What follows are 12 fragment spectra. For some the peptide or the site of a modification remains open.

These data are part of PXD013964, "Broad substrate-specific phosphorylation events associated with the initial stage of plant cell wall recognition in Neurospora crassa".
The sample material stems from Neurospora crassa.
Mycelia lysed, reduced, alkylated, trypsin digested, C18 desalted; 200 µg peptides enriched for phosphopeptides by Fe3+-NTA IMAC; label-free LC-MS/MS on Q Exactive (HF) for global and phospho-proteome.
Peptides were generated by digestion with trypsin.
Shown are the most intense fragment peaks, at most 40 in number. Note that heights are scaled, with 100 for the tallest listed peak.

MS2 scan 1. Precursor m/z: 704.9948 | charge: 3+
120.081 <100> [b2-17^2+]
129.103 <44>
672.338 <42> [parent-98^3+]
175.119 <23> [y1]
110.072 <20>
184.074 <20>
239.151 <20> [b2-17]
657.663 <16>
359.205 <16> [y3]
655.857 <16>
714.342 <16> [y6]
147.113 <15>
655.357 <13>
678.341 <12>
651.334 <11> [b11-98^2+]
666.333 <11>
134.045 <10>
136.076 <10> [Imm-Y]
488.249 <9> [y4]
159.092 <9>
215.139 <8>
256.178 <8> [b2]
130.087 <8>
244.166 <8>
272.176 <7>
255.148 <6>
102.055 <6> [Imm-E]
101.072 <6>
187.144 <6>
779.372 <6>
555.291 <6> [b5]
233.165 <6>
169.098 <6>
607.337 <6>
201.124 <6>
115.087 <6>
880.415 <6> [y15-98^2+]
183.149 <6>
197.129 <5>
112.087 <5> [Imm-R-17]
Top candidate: VRPSDRYEKTS[Phospho]PEEPSR
Confidence: 0.80
Other contenders: VRPSDRYEKT[Phospho]SPEEPSR, 0.10
Localization is not certain.

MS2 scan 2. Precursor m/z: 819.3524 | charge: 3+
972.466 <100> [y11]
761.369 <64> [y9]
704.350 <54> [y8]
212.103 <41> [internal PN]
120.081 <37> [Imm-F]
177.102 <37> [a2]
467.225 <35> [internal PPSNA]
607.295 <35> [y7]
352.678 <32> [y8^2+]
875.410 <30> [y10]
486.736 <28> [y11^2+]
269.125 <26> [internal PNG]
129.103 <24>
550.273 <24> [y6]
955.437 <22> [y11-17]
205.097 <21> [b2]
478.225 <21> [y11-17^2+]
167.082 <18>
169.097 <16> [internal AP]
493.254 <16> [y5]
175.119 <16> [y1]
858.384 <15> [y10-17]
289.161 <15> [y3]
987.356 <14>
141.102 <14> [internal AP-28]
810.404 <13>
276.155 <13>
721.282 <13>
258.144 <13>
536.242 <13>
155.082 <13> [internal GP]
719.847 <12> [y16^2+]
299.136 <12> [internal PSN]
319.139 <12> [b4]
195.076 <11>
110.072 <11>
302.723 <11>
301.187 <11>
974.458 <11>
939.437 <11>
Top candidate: GFGGPGGSSFS[Phospho]PPSNAPNGPGGGFGGR
Confidence: 0.55
Other contenders: GFGGPGGSS[Phospho]FSPPSNAPNGPGGGFGGR, 0.15; GFGGPGGS[Phospho]SFSPPSNAPNGPGGGFGGR, 0.15
Localization is not certain.

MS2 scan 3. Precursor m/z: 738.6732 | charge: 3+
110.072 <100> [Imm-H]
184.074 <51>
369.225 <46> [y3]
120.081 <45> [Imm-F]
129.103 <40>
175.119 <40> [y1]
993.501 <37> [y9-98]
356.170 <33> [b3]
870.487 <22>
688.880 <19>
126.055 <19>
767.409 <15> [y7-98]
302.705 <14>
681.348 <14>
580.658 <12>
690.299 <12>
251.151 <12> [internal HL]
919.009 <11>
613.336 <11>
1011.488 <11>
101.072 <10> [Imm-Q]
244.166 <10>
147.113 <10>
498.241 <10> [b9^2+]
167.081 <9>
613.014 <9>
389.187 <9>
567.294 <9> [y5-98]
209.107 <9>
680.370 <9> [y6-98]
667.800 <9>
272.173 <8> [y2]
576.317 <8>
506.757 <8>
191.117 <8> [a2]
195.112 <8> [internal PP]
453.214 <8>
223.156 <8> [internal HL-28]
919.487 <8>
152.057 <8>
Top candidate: FAHLSSTHNQPESIES[Phospho]PPR
Confidence: 0.98

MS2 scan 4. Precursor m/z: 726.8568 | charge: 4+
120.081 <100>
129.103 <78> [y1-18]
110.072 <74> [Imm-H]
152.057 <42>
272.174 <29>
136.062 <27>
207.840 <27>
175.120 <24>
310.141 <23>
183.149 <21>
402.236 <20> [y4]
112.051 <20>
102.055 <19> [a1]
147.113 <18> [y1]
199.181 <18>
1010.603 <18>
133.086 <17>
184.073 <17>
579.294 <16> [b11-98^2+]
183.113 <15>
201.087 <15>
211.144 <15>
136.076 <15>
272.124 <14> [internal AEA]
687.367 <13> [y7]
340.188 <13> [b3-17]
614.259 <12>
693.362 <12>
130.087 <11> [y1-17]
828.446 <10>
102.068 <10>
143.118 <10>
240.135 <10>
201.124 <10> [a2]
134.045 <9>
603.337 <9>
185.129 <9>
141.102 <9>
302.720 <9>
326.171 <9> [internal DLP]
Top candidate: [Acetyl]-SVKEHHS[Phospho]TVGAIAEAVAEAAHGDLPGTK
Confidence: 0.25
Other contenders: [Acetyl]-S[Phospho]VKEHHSTVGAIAEAVAEAAHGDLPGTK, 0.20; [Acetyl]-SVKEHHST[Phospho]VGAIAEAVAEAAHGDLPGTK, 0.15
Localization is not certain.

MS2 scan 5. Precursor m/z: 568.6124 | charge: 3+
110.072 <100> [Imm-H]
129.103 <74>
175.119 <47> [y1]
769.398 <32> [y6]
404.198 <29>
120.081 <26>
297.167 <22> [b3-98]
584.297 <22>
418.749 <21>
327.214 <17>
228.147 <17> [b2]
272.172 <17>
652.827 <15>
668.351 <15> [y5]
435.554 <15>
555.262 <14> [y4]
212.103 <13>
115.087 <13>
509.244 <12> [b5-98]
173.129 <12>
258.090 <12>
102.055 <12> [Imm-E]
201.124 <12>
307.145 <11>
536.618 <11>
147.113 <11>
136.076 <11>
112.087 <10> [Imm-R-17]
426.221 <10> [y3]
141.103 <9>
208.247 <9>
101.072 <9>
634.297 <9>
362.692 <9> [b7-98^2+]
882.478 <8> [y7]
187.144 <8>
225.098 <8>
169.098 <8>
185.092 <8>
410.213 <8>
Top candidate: RAS[Phospho]PDKSITLENHR
Confidence: 0.98

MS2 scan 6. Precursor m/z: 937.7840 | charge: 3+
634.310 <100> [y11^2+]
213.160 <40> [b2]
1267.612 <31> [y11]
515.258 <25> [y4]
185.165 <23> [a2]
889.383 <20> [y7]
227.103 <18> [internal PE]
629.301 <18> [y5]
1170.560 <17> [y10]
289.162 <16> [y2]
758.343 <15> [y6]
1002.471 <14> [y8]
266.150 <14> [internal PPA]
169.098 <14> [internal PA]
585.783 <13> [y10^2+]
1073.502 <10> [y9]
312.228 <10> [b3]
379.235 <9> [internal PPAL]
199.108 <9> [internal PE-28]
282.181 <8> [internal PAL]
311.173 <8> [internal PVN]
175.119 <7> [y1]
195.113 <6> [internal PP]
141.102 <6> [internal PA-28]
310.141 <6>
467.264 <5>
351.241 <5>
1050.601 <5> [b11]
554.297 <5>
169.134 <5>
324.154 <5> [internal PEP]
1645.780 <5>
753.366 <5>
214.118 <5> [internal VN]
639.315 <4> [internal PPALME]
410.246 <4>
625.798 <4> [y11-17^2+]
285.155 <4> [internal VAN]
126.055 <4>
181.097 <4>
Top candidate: VLVANSGPVNVST[Phospho]PEPPALMENPENR
Confidence: 0.70
Other contenders: VLVANSGPVNVS[Phospho]TPEPPALMENPENR, 0.25; VLVANS[Phospho]GPVNVSTPEPPALMENPENR, 0.05
Localization is not certain.

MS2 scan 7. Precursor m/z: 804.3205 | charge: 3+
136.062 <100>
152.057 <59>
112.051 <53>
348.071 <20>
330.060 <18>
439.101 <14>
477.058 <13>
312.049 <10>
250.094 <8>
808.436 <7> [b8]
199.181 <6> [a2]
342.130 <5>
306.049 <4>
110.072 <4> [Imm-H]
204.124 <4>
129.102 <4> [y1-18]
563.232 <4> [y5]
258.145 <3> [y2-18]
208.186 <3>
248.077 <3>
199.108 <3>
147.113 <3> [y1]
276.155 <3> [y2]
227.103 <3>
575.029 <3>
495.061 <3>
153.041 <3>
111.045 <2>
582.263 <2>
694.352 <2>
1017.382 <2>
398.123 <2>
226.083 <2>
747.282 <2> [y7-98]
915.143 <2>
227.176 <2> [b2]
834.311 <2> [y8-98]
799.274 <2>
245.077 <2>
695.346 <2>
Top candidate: LLSAHSQAPEDEGGSSS[Phospho]DGDDEK
Confidence: 0.55
Other contenders: LLSAHSQAPEDEGGSS[Phospho]SDGDDEK, 0.20; LLSAHSQAPEDEGGS[Phospho]SSDGDDEK, 0.10
Localization is not certain.

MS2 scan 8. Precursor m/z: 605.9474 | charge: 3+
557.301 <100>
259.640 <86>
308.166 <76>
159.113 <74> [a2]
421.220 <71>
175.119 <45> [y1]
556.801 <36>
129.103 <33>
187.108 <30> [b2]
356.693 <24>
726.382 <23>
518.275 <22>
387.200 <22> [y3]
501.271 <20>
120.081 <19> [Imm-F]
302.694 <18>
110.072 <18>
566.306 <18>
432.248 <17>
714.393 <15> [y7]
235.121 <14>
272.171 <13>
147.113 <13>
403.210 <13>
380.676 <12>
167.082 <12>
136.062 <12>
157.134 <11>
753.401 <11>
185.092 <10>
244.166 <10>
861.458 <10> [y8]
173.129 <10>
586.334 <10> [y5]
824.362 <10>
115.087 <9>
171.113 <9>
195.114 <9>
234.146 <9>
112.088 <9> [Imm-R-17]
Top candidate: SVLADS[Phospho]SSQFGAAKPDR
Confidence: 0.30
Other contenders: SVLADSSS[Phospho]QFGAAKPDR, 0.30; SVLADSS[Phospho]SQFGAAKPDR, 0.20; S[Phospho]VLADSSSQFGAAKPDR, 0.05
Localization is not certain.

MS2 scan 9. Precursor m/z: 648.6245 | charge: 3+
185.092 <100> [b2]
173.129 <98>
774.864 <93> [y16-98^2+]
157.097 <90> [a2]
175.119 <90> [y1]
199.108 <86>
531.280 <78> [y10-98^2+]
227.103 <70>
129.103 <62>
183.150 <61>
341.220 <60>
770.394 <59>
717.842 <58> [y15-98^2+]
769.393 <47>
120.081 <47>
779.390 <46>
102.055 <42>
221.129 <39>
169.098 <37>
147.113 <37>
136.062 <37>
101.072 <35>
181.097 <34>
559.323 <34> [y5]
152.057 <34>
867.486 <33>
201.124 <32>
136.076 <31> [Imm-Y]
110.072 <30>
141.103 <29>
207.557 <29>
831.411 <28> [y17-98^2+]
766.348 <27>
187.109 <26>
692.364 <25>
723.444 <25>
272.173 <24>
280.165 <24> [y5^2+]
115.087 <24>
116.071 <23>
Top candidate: SPINGSGGDGGYRS[Phospho]PSLSR
Confidence: 0.70
Other contenders: SPINGSGGDGGYRSPS[Phospho]LSR, 0.10; SPINGSGGDGGYRSPSLS[Phospho]R, 0.05
Localization is not certain.

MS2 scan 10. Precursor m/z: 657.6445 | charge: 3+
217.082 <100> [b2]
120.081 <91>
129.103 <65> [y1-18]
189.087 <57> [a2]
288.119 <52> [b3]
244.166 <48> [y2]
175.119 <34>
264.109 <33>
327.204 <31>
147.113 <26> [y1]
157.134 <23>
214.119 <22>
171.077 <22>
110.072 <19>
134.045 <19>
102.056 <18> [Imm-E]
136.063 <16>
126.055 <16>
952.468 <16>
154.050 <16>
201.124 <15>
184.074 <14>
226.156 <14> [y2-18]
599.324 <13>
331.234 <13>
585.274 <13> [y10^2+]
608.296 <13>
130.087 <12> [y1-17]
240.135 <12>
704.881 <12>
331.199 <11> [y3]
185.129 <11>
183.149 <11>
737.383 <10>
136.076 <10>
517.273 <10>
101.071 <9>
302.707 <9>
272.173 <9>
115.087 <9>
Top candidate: SEAIASSRNS[Phospho]PLSM[Oxidation]LSPK
Confidence: 0.70
Other contenders: SEAIAS[Phospho]SRNSPLSM[Oxidation]LSPK, 0.05; SEAIASSRNSPLS[Phospho]M[Oxidation]LSPK, 0.05
Localization is not certain.

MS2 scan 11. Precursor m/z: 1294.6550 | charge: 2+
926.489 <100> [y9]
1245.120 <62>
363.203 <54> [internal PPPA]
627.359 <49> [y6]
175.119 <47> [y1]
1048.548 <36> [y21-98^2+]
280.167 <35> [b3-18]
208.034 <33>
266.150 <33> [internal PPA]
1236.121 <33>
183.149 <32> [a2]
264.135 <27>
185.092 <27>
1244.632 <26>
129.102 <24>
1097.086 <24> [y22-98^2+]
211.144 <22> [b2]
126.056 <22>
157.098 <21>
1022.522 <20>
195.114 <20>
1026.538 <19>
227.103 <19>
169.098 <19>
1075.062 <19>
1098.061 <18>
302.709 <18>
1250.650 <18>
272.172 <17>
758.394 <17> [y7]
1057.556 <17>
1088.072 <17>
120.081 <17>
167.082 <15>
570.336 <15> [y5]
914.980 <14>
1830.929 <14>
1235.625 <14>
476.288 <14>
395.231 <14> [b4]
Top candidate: LPSPPPAPEIQIGPTS[Phospho]PAMGPIANR
Confidence: 0.80
Other contenders: LPSPPPAPEIQIGPT[Phospho]SPAMGPIANR, 0.10
Localization is not certain.

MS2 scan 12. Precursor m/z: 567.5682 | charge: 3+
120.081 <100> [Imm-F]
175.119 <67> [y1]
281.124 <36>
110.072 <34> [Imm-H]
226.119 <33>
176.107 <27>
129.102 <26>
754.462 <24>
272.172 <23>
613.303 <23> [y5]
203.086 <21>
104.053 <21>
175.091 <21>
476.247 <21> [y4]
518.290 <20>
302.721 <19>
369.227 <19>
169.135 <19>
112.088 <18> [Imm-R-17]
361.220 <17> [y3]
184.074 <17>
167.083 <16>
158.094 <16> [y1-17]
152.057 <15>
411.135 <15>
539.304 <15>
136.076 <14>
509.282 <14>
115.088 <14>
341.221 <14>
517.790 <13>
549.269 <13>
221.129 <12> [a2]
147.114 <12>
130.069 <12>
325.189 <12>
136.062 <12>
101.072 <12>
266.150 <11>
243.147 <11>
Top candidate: FTNS[Phospho]DSENLHDSVR
Confidence: 0.35
Other contenders: FT[Phospho]NSDSENLHDSVR, 0.30; FTNSDS[Phospho]ENLHDSVR, 0.25
Localization is not certain.